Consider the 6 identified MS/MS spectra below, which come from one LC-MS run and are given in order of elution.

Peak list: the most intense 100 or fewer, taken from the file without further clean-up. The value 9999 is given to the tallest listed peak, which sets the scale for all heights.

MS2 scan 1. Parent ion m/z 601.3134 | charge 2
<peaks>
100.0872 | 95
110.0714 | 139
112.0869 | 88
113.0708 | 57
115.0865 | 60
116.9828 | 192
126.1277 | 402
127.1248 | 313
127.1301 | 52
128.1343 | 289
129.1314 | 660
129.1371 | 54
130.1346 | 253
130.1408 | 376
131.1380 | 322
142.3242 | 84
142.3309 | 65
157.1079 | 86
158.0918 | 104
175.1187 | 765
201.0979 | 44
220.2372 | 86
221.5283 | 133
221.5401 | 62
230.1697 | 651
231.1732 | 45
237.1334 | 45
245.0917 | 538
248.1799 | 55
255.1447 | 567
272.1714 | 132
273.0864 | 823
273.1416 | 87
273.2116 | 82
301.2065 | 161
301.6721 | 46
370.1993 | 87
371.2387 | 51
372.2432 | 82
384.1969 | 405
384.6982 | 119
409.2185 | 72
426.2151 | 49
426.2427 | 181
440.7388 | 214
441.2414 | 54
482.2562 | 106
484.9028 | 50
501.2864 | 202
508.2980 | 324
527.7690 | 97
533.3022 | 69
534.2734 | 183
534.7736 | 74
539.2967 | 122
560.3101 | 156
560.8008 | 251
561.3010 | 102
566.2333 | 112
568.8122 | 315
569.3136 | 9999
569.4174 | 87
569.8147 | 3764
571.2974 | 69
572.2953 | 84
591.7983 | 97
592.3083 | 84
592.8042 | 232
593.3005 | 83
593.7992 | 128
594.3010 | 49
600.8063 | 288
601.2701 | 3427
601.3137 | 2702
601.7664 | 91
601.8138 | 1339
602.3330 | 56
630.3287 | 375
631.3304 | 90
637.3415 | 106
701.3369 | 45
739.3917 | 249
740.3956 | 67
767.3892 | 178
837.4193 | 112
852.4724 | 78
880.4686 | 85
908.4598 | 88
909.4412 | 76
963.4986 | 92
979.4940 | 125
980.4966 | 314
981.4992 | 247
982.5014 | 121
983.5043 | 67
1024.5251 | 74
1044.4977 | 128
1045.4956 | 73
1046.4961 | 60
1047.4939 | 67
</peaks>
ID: (+229.16)-AAEEHLM(+15.99)R, 90%
Chemical formula: C47[13C]4H85N14[15N]O16S; Error: -0.1 ppm; Measured neutral mass: 1200.612 Da
Matched peaks: y1 at 175.12 | y4 at 572.30 | y5 at 701.34 | b1 at 301.21 | b2 at 372.24 | b3 at 501.29 | b4 at 630.33 | b5 at 767.39 | b5++ at 384.20 | b6 at 880.47 | b6++ at 440.74 | y1-H2O at 157.11 | y1-NH3 at 158.09 | y3-CH4SO at 371.24 | y4-CH4SO at 508.30 | y5-CH4SO at 637.34 | y7-CH4SO at 837.42 | a1 at 273.21 | a4 at 602.33 | a5 at 739.39 | a6 at 852.47 | p-CH4SO++ at 569.31 | p-H2O++ at 592.31 | p-NH3++ at 592.80 | p++ at 601.31 | imm(H) at 110.07 | imm(R-NH3) at 112.09 | whole tag at 230.17 | reporter ion at 126.13 | reporter ion at 127.12 | reporter ion at 127.13 | reporter ion at 128.13 | reporter ion at 129.13 | reporter ion at 129.14 | reporter ion at 130.13 | reporter ion at 130.14 | reporter ion at 131.14 | whole tag isotope at 231.17 | b5++ isotope at 384.70 | b6++ isotope at 441.24 | p-CH4SO++ isotope at 569.81 | p-NH3++ isotope at 593.30 | p++ isotope at 601.81 | b4 isotope at 631.33 | a5 isotope at 740.40

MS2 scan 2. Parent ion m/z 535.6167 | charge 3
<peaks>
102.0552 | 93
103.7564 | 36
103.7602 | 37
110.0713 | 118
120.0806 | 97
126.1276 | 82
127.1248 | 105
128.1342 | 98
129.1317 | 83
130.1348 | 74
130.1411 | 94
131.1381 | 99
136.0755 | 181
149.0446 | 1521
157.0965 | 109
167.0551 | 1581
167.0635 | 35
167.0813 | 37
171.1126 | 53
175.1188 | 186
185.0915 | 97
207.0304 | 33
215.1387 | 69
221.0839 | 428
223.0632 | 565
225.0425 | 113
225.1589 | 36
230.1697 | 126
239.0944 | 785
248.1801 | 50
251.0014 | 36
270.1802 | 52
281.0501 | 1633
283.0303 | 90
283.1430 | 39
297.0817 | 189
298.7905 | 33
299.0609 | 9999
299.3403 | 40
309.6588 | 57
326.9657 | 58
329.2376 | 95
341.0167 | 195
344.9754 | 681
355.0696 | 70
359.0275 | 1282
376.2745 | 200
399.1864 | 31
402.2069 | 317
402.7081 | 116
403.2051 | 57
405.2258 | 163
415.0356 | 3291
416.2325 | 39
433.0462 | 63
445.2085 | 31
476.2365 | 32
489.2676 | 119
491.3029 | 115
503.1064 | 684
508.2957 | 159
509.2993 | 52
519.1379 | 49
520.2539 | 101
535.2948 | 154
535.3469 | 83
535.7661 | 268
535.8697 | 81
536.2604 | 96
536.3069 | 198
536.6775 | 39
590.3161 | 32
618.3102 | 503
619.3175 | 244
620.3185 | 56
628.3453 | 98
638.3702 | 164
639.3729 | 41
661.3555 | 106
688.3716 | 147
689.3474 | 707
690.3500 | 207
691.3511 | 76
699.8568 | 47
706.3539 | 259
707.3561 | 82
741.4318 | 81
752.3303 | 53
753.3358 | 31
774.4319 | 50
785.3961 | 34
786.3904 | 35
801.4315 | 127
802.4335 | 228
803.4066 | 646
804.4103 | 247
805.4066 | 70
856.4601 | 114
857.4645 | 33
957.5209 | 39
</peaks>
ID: (+229.16)-VC(+57.02)EALPSVDMVR, 90%
Chemical formula: C65[13C]4H118N17[15N]O21S2; Error: +1.1 ppm; Species: Oceanidesulfovibrio marinus; Measured neutral mass: 1603.828 Da
Matched peaks: y1 at 175.12 | y3 at 405.23 | y4 at 520.25 | y6 at 706.35 | y7 at 803.41 | y7++ at 402.21 | b1 at 329.24 | b2 at 489.27 | b3 at 618.31 | b4 at 689.35 | b5 at 802.43 | y7-H2O at 785.40 | a3 at 590.32 | a4 at 661.36 | a5 at 774.43 | imm(E) at 102.06 | whole tag at 230.17 | reporter ion at 126.13 | reporter ion at 127.12 | reporter ion at 128.13 | reporter ion at 129.13 | reporter ion at 130.13 | reporter ion at 130.14 | reporter ion at 131.14 | y7++ isotope at 402.71 | b3 isotope at 619.32 | b3 2nd isotope at 620.32 | b4 isotope at 690.35 | b4 2nd isotope at 691.35 | y6 isotope at 707.36 | y7 isotope at 804.41 | y7 2nd isotope at 805.41

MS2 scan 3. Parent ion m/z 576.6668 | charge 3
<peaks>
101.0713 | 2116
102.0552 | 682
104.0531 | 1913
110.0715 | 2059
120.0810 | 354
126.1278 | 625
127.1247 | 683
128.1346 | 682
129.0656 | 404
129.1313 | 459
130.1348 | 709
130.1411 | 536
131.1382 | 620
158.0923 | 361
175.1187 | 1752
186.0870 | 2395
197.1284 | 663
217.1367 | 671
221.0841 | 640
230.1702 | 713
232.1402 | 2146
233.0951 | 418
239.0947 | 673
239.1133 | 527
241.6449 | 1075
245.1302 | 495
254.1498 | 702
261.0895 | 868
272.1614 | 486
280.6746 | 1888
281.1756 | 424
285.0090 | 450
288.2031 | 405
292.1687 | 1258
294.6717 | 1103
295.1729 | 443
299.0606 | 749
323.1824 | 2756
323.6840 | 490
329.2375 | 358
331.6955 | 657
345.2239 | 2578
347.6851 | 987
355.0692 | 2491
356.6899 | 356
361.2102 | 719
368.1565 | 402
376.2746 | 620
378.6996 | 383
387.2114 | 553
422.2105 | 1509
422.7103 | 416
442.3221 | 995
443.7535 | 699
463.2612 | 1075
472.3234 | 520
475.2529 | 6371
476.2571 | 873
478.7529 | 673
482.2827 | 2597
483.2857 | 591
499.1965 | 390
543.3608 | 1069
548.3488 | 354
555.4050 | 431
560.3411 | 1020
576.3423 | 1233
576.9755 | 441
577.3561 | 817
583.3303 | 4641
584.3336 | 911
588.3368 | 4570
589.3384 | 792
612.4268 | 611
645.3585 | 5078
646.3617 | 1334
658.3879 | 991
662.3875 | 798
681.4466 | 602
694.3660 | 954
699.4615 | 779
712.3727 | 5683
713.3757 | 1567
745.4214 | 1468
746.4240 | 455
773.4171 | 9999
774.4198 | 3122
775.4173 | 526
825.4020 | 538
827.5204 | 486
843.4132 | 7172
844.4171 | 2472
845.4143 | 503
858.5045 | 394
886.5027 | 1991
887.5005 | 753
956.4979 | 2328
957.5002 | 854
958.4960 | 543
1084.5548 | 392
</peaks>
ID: (+229.16)-VILGSAGNEDAAILR, 90%
Chemical formula: C72[13C]4H131N20[15N]O24; Error: +0.3 ppm; Species: Oceanidesulfovibrio marinus; Measured neutral mass: 1726.979 Da
Matched peaks: y1 at 175.12 | y2 at 288.20 | y4 at 472.32 | y5 at 543.36 | y6 at 658.39 | b1 at 329.24 | b2 at 442.32 | b3 at 555.41 | b4 at 612.43 | b5 at 699.46 | b7 at 827.52 | y1-NH3 at 158.09 | b5-H2O at 681.45 | imm(E) at 102.06 | whole tag at 230.17 | reporter ion at 126.13 | reporter ion at 127.12 | reporter ion at 128.13 | reporter ion at 129.13 | reporter ion at 130.13 | reporter ion at 130.14 | reporter ion at 131.14
Another precursor seems to contribute: (+229.16)-MNIGQIMETHLGR, charge 3, m/z 576.98; its peaks: y2 at 232.14 | y3 at 345.22 | b2 at 475.25 | y4 at 482.28 | y5 at 583.33 | b3 at 588.34 | b4 at 645.36 | y6 at 712.37 | b5 at 773.42 | y7 at 843.41 | b6 at 886.50 | y8 at 956.50 | y9 at 1084.55

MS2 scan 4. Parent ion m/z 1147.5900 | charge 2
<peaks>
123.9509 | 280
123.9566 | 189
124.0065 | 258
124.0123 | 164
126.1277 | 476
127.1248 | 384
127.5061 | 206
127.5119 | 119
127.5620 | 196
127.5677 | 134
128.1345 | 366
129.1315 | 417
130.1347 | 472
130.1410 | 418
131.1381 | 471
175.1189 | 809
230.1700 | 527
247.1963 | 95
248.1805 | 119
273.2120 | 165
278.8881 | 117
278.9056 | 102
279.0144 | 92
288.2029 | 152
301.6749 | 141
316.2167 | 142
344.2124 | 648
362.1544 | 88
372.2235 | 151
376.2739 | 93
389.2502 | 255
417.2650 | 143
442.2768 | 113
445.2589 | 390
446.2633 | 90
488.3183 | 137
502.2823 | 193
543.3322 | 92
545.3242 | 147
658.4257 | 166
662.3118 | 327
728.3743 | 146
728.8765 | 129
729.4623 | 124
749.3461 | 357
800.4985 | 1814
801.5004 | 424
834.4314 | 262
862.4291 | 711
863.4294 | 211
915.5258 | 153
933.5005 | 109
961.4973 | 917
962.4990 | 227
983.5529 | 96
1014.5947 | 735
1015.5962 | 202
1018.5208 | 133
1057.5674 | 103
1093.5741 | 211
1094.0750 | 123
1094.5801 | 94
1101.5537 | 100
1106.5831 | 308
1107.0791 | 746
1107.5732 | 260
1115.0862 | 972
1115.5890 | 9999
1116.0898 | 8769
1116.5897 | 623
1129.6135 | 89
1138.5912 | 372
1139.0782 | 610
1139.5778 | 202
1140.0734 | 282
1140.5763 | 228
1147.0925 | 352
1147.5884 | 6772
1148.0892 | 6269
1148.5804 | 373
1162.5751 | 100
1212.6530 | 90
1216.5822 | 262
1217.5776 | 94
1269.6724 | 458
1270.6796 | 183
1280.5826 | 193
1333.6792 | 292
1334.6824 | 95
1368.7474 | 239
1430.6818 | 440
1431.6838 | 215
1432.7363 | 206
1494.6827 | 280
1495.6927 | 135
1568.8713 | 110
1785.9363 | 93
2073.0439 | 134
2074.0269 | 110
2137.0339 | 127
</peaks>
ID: (+229.16)-NTGC(+57.02)SIVGM(+15.99)DVDAAGLVTLR, 99%
Chemical formula: C92[13C]4H165N26[15N]O33S2; Error: +2.0 ppm; Species: Oceanidesulfovibrio marinus; Measured neutral mass: 2293.165 Da
Matched peaks: y1 at 175.12 | y2 at 288.20 | y3 at 389.25 | y4 at 488.32 | y6 at 658.43 | y7 at 729.46 | y8 at 800.50 | y9 at 915.53 | y10 at 1014.59 | y11 at 1129.61 | y13 at 1333.68 | y14 at 1432.74 | b1 at 344.21 | b2 at 445.26 | b3 at 502.28 | b4 at 662.31 | b5 at 749.35 | b6 at 862.43 | b7 at 961.50 | b8 at 1018.52 | b10 at 1280.58 | b12 at 1494.68 | y3-NH3 at 372.22 | y12-CH4SO at 1212.65 | y13-CH4SO at 1269.67 | y14-CH4SO at 1368.75 | y16-CH4SO at 1568.87 | b9-CH4SO at 1101.55 | b10-CH4SO at 1216.58 | b12-CH4SO at 1430.68 | a1 at 316.22 | a2 at 417.27 | a6 at 834.43 | a7 at 933.50 | p-CH4SO++ at 1115.59 | p-H2O++ at 1138.59 | p-NH3++ at 1139.08 | p++ at 1147.59 | whole tag at 230.17 | reporter ion at 126.13 | reporter ion at 127.12 | reporter ion at 128.13 | reporter ion at 129.13 | reporter ion at 130.13 | reporter ion at 130.14 | reporter ion at 131.14 | b2 isotope at 446.26 | y8 isotope at 801.50 | b6 isotope at 863.43 | b7 isotope at 962.50 | y10 isotope at 1015.60 | p-CH4SO++ isotope at 1116.09 | p-CH4SO++ 2nd isotope at 1116.59 | p-NH3++ isotope at 1139.58 | p-NH3++ 2nd isotope at 1140.07 | p-NH3++ 3rd isotope at 1140.58 | p++ isotope at 1148.09 | b10-CH4SO isotope at 1217.58 | y13-CH4SO isotope at 1270.68 | y13 isotope at 1334.68 | b12-CH4SO isotope at 1431.68 | b12 isotope at 1495.69

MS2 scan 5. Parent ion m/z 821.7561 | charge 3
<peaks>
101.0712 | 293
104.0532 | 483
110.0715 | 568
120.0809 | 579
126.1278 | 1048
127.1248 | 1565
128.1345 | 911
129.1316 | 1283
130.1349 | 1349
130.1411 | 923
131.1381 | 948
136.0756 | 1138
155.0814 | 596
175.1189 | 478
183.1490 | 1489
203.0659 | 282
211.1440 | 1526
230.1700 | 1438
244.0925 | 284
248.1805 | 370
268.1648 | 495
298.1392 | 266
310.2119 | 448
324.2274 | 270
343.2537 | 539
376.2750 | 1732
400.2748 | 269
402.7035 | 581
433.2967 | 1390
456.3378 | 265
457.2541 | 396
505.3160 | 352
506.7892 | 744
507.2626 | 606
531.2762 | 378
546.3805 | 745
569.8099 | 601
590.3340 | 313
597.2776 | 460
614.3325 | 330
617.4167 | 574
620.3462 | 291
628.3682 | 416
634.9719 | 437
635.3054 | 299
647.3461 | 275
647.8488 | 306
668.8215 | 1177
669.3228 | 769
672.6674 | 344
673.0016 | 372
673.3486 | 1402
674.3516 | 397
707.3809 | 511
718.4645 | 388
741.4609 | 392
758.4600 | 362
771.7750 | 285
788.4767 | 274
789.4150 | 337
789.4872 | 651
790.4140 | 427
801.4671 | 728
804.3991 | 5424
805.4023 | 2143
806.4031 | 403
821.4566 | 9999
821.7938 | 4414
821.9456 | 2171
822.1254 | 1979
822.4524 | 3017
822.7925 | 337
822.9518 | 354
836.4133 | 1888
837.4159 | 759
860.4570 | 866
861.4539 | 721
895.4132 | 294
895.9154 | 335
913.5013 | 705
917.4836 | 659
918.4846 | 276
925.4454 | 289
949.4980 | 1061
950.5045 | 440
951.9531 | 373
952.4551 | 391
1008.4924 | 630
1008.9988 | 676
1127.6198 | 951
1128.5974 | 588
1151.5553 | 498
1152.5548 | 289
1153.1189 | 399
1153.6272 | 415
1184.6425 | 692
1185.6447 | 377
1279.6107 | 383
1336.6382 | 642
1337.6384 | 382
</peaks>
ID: (+229.16)-WDAAYLSDQGPLLPAEGGFAR, 99%
Chemical formula: C110[13C]4H168N27[15N]O33; Error: +1.3 ppm; Species: Oceanidesulfovibrio marinus; Measured neutral mass: 2462.246 Da
Matched peaks: y1 at 175.12 | y5 at 507.26 | y8 at 804.40 | y8++ at 402.70 | y9 at 917.48 | y11 at 1127.62 | y12 at 1184.64 | b2 at 531.28 | b4 at 673.35 | b5 at 836.41 | b6 at 949.50 | b8 at 1151.56 | b9 at 1279.61 | b10 at 1336.64 | y13-H2O++ at 647.85 | internal-EGG at 244.09 | internal-GPL at 268.16 | internal-PAE at 298.14 | internal-PLL at 324.23 | imm(Q) at 101.07 | imm(F) at 120.08 | imm(Y) at 136.08 | whole tag at 230.17 | reporter ion at 126.13 | reporter ion at 127.12 | reporter ion at 128.13 | reporter ion at 129.13 | reporter ion at 130.13 | reporter ion at 130.14 | reporter ion at 131.14 | b4 isotope at 674.35 | y8 isotope at 805.40 | y8 2nd isotope at 806.40 | b5 isotope at 837.42 | y9 isotope at 918.48 | b6 isotope at 950.50 | b8 isotope at 1152.55 | y12 isotope at 1185.64 | b10 isotope at 1337.64

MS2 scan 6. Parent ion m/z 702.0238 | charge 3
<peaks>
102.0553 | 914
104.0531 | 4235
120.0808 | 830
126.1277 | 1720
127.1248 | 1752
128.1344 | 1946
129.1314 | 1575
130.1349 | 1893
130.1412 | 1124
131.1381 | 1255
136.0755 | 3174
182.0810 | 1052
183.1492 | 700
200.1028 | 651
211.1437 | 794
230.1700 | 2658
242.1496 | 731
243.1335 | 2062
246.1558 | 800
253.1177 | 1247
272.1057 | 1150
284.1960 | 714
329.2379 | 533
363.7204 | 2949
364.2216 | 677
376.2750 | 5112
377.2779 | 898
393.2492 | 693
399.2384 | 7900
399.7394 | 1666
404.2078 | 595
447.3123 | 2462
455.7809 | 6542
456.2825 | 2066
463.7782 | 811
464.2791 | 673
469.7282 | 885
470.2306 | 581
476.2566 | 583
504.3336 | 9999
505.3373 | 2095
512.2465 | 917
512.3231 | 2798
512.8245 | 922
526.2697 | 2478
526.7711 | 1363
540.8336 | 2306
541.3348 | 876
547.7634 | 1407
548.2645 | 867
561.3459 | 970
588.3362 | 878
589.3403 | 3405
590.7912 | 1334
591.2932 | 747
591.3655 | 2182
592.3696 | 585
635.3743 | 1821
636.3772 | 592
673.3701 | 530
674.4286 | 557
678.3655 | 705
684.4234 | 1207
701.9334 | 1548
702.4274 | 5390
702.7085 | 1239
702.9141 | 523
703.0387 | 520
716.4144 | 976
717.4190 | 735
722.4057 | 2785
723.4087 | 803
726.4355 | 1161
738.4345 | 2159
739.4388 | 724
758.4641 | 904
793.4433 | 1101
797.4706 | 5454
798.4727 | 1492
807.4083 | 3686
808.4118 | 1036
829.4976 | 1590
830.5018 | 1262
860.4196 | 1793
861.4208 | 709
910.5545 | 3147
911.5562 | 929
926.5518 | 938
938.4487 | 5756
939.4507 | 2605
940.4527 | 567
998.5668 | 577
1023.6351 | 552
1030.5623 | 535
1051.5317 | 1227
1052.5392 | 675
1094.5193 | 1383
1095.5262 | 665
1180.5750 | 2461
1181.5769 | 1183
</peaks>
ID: (+229.16)-VAYDEMLEMASMGAK(+229.16), 99%
Chemical formula: C85[13C]8H152N18[15N]2O28S3; Error: +1.9 ppm; Measured neutral mass: 2103.050 Da
Matched peaks: y1 at 376.28 | y2 at 447.31 | y3 at 504.33 | y4 at 635.37 | y5 at 722.41 | y6 at 793.44 | b1 at 329.24 | b4 at 678.37 | b5 at 807.41 | b6 at 938.45 | b7 at 1051.53 | b8 at 1180.58 | imm(E) at 102.06 | imm(M) at 104.05 | imm(Y) at 136.08 | whole tag at 230.17 | reporter ion at 126.13 | reporter ion at 127.12 | reporter ion at 128.13 | reporter ion at 129.13 | reporter ion at 130.13 | reporter ion at 130.14 | reporter ion at 131.14 | y1 isotope at 377.28 | y3 isotope at 505.34 | y4 isotope at 636.38 | y5 isotope at 723.41 | b5 isotope at 808.41 | b6 isotope at 939.45 | b6 2nd isotope at 940.45 | b7 isotope at 1052.54 | b8 isotope at 1181.58

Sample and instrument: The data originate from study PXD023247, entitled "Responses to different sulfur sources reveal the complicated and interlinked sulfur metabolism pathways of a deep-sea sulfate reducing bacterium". The sample was obtained from Oceanidesulfovibrio marinus. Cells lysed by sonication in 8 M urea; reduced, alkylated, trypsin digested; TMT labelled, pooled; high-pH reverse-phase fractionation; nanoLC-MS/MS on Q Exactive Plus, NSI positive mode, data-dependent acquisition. The digestion used trypsin. MS2 spectra: HCD, acquired on Q Exactive Plus.